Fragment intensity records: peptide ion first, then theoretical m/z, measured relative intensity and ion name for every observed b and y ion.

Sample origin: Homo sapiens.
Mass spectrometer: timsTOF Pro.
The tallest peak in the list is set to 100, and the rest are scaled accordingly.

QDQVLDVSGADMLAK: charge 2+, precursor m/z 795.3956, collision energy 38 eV
244.093  67 [b2]; 372.151  33 [b3]; 462.274  65 [y4]; 471.220  27 [b4]; 577.301  72 [y5]
648.339  66 [y6]; 705.360  59 [y7]; 792.392  100 [y8]; 798.399  34 [b7]; 891.460  63 [y9]
1006.487  50 [y10]; 1119.571  36 [y11]; 1218.640  52 [y12]

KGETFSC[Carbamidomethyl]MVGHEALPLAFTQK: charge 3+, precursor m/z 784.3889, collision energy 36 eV
275.171  10 [y2]; 315.166  10 [b3]; 376.219  27 [y3]; 402.734  11 [y7(2+)]; 405.676  2 [b7(2+)]
416.214  15 [b4]; 459.276  7 [y8(2+)]; 471.196  7 [b8(2+)]; 523.287  27 [y4]; 563.282  18 [b5]
594.325  24 [y5]; 617.771  62 [b11(2+)]; 627.846  24 [y11(2+)]; 650.314  8 [b6]; 656.356  27 [y12(2+)]
682.292  69 [b12(2+)]; 705.891  7 [y13(2+)]; 707.409  10 [y6]; 717.811  33 [b13(2+)]; 771.411  13 [y14(2+)]
774.353  67 [b14(2+)]; 804.461  100 [y7]; 810.345  13 [b7]; 822.879  15 [b15(2+)]; 851.426  14 [y15(2+)]
879.421  19 [b16(2+)]; 894.942  14 [y16(2+)]; 914.940  35 [b17(2+)]; 917.545  23 [y8]; 941.386  17 [b8]
968.476  19 [y17(2+)]; 988.474  8 [b18(2+)]; 988.583  28 [y9]; 1019.000  12 [y18(2+)]; 1038.998  5 [b19(2+)]
1040.454  17 [b9]; 1083.522  15 [y19(2+)]; 1097.475  15 [b10]; 1103.027  14 [b20(2+)]; 1112.032  18 [y20(2+)]
1117.625  22 [y10]; 1234.534  9 [b11]; 1254.684  5 [y11]; 1311.706  15 [y12]; 1363.577  4 [b12]
1434.614  4 [b13]; 1547.698  3 [b14]

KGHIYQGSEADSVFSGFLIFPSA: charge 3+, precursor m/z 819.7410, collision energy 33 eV
274.140  100 [y3]; 421.208  53 [y4]; 500.746  58 [b9(2+)]; 536.265  67 [b10(2+)]; 637.294  87 [b12(2+)]
686.828  64 [b13(2+)]; 727.389  59 [b6]; 760.362  65 [b14(2+)]; 832.389  76 [b16(2+)]; 851.466  58 [y8]
871.442  6 [b8]; 905.923  91 [b17(2+)]; 962.465  35 [b18(2+)]; 1019.007  92 [b19(2+)]; 1071.522  55 [b10]
1085.567  45 [y10]; 1092.542  62 [b20(2+)]; 1186.549  40 [b11]; 1273.581  54 [b12]

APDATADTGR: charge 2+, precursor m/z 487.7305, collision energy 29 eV
284.124  11 [b3]; 333.188  27 [y3]; 355.161  31 [b4]; 448.215  21 [y4]; 456.209  15 [b5]
519.252  22 [y5]; 620.300  41 [y6]; 691.337  47 [y7]; 806.364  100 [y8]; 903.417  17 [y9]

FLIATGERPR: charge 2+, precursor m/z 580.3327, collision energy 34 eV
261.160  37 [b2]; 272.172  41 [y2]; 374.244  19 [b3]; 428.273  32 [y3]; 557.315  4 [y4]
614.337  21 [y5]; 715.385  68 [y6]; 732.393  3 [b7]; 786.422  100 [y7]; 899.506  35 [y8]
985.547  17 [b9]; 1012.590  17 [y9]

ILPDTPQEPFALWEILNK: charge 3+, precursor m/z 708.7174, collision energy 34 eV
374.240  28 [y3]; 487.324  33 [y4]; 540.303  30 [b5]; 615.848  28 [y10(2+)]; 616.366  100 [y5]
765.414  35 [b7]; 802.446  43 [y6]; 894.457  60 [b8]; 915.530  59 [y7]; 949.488  56 [y16(2+)]
986.567  44 [y8]; 1133.635  46 [y9]; 1209.615  38 [b11]; 1230.688  30 [y10]

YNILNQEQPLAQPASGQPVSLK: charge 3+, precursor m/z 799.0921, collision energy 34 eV
278.114  45 [b2]; 347.229  47 [y3]; 391.198  34 [b3]; 408.235  42 [y8(2+)]; 446.297  27 [y4]
492.280  43 [y10(2+)]; 504.282  4 [b4]; 543.350  22 [y5]; 556.309  47 [y11(2+)]; 618.325  50 [b5]
671.409  46 [y6]; 696.896  35 [y14(2+)]; 728.430  61 [y7]; 746.383  34 [b6]; 760.925  38 [y15(2+)]
815.462  56 [y8]; 875.426  42 [b7]; 886.499  14 [y9]; 946.497  56 [y18(2+)]; 983.552  100 [y10]
1003.484  27 [b8]; 1111.611  28 [y11]; 1182.648  21 [y12]; 1213.621  19 [b10]; 1284.658  4 [b11]
1412.717  28 [b12]